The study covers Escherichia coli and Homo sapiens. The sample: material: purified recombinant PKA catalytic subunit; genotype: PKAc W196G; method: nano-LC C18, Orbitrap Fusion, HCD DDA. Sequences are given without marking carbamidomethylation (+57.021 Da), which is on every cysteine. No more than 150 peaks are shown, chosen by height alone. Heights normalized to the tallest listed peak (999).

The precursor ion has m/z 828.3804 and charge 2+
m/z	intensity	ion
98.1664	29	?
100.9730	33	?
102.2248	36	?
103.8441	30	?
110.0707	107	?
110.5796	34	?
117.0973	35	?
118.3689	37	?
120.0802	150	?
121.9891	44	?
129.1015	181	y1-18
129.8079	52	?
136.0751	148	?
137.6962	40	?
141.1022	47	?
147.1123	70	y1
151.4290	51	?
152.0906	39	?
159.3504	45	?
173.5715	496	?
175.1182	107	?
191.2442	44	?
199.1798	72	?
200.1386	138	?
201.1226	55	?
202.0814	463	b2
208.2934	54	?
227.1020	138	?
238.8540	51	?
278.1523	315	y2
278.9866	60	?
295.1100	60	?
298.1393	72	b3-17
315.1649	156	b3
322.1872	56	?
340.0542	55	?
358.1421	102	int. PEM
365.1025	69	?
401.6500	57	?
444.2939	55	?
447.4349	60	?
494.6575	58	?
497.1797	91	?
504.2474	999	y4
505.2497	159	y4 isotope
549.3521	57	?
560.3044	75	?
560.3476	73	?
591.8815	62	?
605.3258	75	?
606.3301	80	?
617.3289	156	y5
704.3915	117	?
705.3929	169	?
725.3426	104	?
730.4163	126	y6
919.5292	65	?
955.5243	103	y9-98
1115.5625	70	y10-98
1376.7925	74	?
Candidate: SNIQCGS[Phospho]VLLPEMK
Chance of being right: 99%
Modified residues: phosphorylation on S7; Calculated monoisotopic mass: 1654.7460 Da; Precursor error: +0.2 ppm; Matched intensity: 45%; Bonds covered: 7 of 13